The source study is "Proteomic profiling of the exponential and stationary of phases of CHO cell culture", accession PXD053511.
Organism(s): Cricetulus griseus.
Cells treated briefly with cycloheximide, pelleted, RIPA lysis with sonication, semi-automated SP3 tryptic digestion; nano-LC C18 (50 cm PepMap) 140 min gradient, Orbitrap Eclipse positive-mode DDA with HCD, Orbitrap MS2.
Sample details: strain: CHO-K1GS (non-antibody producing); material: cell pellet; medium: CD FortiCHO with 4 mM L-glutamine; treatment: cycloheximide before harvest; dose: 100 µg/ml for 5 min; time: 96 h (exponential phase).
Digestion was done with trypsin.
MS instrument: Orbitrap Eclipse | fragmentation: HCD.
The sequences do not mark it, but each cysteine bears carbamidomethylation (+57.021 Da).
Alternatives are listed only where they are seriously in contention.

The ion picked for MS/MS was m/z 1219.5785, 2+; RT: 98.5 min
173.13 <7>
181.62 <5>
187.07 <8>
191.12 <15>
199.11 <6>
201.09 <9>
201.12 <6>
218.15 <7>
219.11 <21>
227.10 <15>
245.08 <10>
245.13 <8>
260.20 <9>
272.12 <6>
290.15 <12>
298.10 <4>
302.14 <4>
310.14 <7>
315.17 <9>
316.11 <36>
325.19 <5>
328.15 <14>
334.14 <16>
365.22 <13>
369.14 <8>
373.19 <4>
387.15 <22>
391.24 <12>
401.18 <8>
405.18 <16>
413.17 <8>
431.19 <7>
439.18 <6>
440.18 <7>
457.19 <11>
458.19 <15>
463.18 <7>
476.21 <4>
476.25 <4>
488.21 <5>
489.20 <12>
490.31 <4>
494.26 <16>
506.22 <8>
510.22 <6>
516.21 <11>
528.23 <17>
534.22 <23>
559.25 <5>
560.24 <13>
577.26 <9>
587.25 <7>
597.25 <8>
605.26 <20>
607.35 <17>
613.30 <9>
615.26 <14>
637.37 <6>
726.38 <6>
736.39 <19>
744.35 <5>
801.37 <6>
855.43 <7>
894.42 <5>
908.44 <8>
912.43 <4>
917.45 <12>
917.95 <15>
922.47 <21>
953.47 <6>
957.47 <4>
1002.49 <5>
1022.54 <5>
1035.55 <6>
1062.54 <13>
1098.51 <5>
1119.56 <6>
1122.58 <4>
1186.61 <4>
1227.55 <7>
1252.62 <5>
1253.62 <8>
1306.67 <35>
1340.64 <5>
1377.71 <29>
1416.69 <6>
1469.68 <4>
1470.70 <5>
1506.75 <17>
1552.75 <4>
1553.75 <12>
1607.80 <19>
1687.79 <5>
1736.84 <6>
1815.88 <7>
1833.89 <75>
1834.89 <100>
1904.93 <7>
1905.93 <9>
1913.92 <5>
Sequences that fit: {"AFADEAPETEASPSLWEIEFAK": 0.99}
Chemical formula: C111H160N24O38
Monoisotopic mass: 2437.1325 Da
Precursor mass error: +4.1 ppm
Bond coverage: 18 of 21
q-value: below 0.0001
From protein: Small ribosomal subunit protein mS31 (Mrps31, A0A061IIF5)
Protein positions: 255-276
Organism: Cricetulus griseus
Neutral mass: 2437.142 Da
Peak assignments:
1834.89	y16 isotope
1833.89	y16
316.11	internal ADE
1306.67	y11
1377.71	y12
534.22	b5
387.15	internal ADEA
219.11	b2
922.47	y7
605.26	b6
736.39	y6
1607.80	y14
1506.75	y13
607.35	y5
528.23	internal PETEA
405.18	b4
494.26	y4
334.14	internal FAD
917.95	y16 2+ isotope
191.12	a2
328.15	internal PET
615.26	internal PETEAS
365.22	y3
917.45	y16 2+
290.15	b3
457.19	internal PETE
516.21	b5-H2O
577.26	a6
1905.93	y17 isotope
613.30	internal PSLWE
506.22	a5
908.44	y16-H2O 2+
413.17	internal DEAP
587.25	b6-H2O
463.18	internal FADE
1815.88	y16-H2O
310.14	internal PET-H2O
218.15	y2
1904.93	y17
726.38	internal PSLWEI
1035.55	y8
272.12	internal SPS
1736.84	y15
201.12	y2-NH3
1122.58	y9
298.10	internal ADE-H2O
302.14	internal TEA
476.25	y4-H2O
Another precursor seems to contribute: SINPLGGFVHYGEVTNDFVMLK [z=2] - y2 260.20, b3 315.17, y3 391.24, y4 490.31, y5 637.37, b10 1022.54, y11 1252.62, y13 1552.75